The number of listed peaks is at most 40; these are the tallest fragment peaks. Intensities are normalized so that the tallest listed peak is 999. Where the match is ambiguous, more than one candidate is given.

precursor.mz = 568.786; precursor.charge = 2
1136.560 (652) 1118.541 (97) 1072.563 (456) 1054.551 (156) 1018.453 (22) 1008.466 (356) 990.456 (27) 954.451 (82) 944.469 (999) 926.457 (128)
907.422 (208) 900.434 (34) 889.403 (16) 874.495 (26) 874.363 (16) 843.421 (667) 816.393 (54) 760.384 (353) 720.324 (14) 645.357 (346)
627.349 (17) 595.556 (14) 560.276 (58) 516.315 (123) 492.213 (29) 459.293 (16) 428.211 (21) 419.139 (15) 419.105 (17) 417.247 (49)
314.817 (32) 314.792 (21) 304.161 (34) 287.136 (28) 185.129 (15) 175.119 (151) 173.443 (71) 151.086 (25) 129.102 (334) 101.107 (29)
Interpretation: KTM[+15.9949]DEVIER [99%]
PTMs: oxidation on M3
Monoisotopic mass: 1135.5543 Da
Bond coverage: 8 of 8
Source protein: Retinal dehydrogenase 2 (ALDH1A2, O94788)
Protein positions: 429-437
Neutral mass: 1135.557 Da
Order not fixed by the main ion series: none
Peak identities:
| m/z | ion |
|---|---|
| 175.119 | y1 |
| 304.161 | y2 |
| 417.247 | y3 |
| 516.315 | y4 |
| 645.357 | y5 |
| 760.384 | y6 |
| 907.422 | y7 |
| 1008.466 | y8 |
| 492.213 | b4 |
| 720.324 | b6 |
| 287.136 | y2-NH3 |
| 627.349 | y5-H2O |
| 843.421 | y7-CH4SO |
| 889.403 | y7-H2O |
| 944.469 | y8-CH4SO |
| 990.456 | y8-H2O |
| 428.211 | b4-CH4SO |
| 101.107 | a1 |
| 560.276 | precursor-NH3++ |
| 1136.560 | precursor |

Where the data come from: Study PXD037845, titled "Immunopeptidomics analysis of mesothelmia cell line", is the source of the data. Sample source (organism): Homo sapiens. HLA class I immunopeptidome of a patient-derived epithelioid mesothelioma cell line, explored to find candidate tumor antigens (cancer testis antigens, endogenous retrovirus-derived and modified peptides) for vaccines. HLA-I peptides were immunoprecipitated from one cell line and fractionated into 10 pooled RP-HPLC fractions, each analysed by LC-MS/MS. Was there a digestion step? No, the peptides were measured without protease treatment. Data acquired on Orbitrap Fusion.